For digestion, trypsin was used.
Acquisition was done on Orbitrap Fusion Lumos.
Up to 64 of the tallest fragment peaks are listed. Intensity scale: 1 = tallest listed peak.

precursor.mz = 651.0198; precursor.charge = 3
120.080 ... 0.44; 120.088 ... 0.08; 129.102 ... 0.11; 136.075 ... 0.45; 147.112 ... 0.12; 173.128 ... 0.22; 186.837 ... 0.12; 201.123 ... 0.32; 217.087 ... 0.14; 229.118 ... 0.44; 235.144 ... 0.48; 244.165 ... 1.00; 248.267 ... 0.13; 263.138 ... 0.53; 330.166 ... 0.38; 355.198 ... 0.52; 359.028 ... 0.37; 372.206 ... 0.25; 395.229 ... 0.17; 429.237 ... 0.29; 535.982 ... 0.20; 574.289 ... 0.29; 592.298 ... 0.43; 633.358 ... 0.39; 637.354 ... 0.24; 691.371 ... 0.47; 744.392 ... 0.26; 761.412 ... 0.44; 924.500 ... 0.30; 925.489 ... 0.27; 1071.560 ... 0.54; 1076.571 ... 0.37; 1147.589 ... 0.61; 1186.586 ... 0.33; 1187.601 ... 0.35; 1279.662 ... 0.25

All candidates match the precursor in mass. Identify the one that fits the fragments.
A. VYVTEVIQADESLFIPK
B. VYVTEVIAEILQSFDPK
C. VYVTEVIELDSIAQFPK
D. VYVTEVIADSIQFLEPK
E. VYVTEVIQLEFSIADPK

D
b and y ions that find a matching peak: 6 for A, 7 for B, 6 for C, 9 for D and 6 for E.

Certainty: 99%
What each peak is: 120.080 immonium F; 129.102 y1-H2O; 136.075 immonium Y; 147.112 y1; 173.128 internal VT-CO; 201.123 internal VT; 229.118 internal EV; 235.144 a2; 244.165 y2; 263.138 b2; 330.166 internal VTE; 355.198 y3-H2O; 372.206 y6-H2O 2+; 429.237 y7-NH3 2+; 574.289 b5-H2O; 592.298 b5; 633.358 y5; 691.371 b6; 744.392 y6-NH3; 761.412 y6; 1076.571 y9; 1147.589 y10